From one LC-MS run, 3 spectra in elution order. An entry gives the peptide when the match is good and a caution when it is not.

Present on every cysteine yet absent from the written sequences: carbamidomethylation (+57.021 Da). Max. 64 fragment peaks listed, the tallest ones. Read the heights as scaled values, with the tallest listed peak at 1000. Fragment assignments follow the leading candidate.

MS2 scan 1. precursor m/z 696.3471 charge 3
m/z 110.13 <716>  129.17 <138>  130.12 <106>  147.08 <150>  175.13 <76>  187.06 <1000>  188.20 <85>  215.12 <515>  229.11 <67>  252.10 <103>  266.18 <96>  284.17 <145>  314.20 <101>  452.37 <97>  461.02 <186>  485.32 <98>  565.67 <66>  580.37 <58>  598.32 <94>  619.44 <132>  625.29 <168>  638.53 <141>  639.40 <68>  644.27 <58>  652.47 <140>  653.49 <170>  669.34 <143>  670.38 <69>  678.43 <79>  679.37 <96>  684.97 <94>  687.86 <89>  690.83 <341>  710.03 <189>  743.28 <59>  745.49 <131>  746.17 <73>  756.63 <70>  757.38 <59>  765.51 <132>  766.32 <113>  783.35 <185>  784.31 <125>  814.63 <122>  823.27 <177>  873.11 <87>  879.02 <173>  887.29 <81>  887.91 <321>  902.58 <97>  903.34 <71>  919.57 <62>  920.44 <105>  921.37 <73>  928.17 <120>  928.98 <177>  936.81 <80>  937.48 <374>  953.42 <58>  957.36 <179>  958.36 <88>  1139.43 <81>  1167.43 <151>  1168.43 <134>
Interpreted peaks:
ion	m/z
y1	147.08
y2	284.17
y4	485.32
y5	598.32
y6	669.34
y7	783.35
y8	920.44
y10^2+	565.67
y13^2+	765.51
y14^2+	823.27
y15^2+	887.91
y16^2+	936.81
y16^3+	625.29
b2	215.12
b3	314.20
b8	957.36
b10	1167.43
b12^2+	710.03
b13^2+	745.49
b16^2+	902.58
y1-H2O	129.17
y2-H2O	266.18
y5-H2O	580.37
a2	187.06
H immonium	110.13
y6 isotope	670.38
y8 isotope	921.37
b8 isotope	958.36
b10 isotope	1168.43
Candidates:
* DVVEDN(deam)RQPLHNALSNHK [tentative, 55%]
* DVVEDNRQ(deam)PLHNALSNHK [tentative, 45%]
Localization is not certain.

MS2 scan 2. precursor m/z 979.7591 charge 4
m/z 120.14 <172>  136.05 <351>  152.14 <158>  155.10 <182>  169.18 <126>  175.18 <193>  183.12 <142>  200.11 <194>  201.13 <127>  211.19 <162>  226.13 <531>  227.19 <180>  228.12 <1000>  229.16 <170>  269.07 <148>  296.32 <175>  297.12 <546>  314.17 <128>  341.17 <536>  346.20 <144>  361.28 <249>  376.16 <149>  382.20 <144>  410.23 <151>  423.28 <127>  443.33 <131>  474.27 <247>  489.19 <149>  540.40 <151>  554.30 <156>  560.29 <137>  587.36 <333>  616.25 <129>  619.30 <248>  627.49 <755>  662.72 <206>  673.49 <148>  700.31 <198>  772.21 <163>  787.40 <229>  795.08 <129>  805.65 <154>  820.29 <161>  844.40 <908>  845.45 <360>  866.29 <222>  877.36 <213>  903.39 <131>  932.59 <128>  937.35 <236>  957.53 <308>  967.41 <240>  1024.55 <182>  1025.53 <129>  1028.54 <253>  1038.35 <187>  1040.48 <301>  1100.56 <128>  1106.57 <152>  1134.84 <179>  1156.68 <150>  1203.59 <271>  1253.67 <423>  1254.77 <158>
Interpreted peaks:
ion	m/z
y1	175.18
y3	361.28
y4	474.27
y5	587.36
y6	700.31
y7	787.40
y8	844.40
y9	957.53
y10	1028.54
y12	1156.68
y13	1253.67
y13^2+	627.49
y16^2+	795.08
y18^2+	903.39
y19^2+	967.41
y21^2+	1106.57
b2	228.12
b3	341.17
b5	616.25
b9	1024.55
a2	200.11
F immonium	120.14
Y immonium	136.05
y8 isotope	845.45
b9 isotope	1025.53
y13 isotope	1254.77
Candidates:
* LNLFQLSAHPGIVQEGYDETDEIAPGAALGSLLLSVR with a sodium ion in place of a proton (+21.982 Da); the site is not settled [good, 90%]

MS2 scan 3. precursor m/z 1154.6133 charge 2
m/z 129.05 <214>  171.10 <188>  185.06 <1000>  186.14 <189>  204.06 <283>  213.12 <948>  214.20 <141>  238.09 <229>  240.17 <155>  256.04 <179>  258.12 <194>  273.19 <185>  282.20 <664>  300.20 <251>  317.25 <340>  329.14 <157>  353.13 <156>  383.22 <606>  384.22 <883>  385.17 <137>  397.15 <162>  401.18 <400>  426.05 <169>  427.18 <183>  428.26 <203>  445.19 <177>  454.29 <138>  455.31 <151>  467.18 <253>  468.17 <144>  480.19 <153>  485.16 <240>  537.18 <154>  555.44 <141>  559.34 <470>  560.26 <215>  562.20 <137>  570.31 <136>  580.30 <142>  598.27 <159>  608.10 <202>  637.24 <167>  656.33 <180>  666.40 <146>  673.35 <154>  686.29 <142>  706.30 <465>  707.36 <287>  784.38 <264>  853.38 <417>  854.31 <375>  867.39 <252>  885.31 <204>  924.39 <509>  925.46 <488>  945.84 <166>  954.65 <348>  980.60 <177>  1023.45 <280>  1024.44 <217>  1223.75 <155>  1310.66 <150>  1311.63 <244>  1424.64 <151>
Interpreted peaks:
ion	m/z
y2	204.06
y3	317.25
y4	445.19
y5	559.34
y6	706.30
y7	853.38
y8	924.39
y9	1023.45
y11	1223.75
y12	1310.66
y18^2+	954.65
b2	213.12
b3	300.20
b4	401.18
b7	656.33
b8	784.38
b9	885.31
y1-H2O	129.05
y4-H2O	427.18
y4-NH3	428.26
b3-H2O	282.20
b4-H2O	383.22
b5-H2O	480.19
b9-H2O	867.39
b10-H2O	980.60
a2	185.06
y5 isotope	560.26
y9 isotope	1024.44
Candidates:
* (+26)-SVSTPSAQTLSSLVAFFNQLGK [good, 90%]
Intensity explained: 57%

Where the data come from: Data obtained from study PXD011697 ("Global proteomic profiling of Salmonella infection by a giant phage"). In terms of species, the sample is from Salmonella phage SPN3US. Protease for the digest: trypsin. Instrument: Orbitrap Fusion Lumos. The fragment scans are low resolution (about ±0.5 m/z).